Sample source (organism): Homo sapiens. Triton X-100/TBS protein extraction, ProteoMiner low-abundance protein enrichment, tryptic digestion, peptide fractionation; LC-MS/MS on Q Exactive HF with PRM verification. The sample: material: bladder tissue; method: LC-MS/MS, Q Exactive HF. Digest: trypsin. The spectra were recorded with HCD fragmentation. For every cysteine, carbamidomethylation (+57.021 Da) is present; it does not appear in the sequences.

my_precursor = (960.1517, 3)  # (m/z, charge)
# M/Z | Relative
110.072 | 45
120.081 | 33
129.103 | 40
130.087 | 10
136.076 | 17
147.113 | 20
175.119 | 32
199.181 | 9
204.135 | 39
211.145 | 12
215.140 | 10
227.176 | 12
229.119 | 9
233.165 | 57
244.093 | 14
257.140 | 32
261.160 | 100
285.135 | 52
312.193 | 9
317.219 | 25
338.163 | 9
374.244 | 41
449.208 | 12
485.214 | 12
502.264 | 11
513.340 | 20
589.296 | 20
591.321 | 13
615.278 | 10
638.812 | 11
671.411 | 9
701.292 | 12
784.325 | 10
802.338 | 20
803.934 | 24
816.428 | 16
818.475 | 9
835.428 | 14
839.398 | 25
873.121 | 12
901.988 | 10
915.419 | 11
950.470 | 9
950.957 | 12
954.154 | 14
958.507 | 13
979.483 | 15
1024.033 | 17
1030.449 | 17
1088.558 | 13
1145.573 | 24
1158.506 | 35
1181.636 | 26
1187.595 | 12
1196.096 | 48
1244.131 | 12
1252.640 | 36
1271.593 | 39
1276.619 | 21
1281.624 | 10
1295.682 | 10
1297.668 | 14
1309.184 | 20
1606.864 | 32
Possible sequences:
#1 HFAESETLDQLPLTNPEHFGTPVIGK via the M+1 peak (prob. 90%)
PTMs: none; Molecular formula: C130H197N33O41; Share of listed intensity explained: 52%; Precursor neutral mass: 2877.433 Da (M+1 peak)
Assignments: 285.135: b2, 110.072: Imm-H, 129.103: y1-H2O, 1271.593: b11, 204.135: y2, 1252.640: y23-H2O++, 1158.506: b10, 120.081: Imm-F, 1606.864: y15, 257.140: a2, 1181.636: y11, 317.219: y3, 803.934: y15++, 147.113: y1, 802.338: b7, 513.340: y5, 1030.449: b9, 244.093: internal DQ, 591.321: y11++, 449.208: b8-H2O++, 211.145: internal LP, 485.214: b4, 701.292: b6, 915.419: b8, 215.140: internal TL, 130.087: y1-NH3, 1295.682: y12, 784.325: b7-H2O, 671.411: y7, 338.163: b3-H2O, 229.119: internal LD, 818.475: y8, 312.193: internal PLT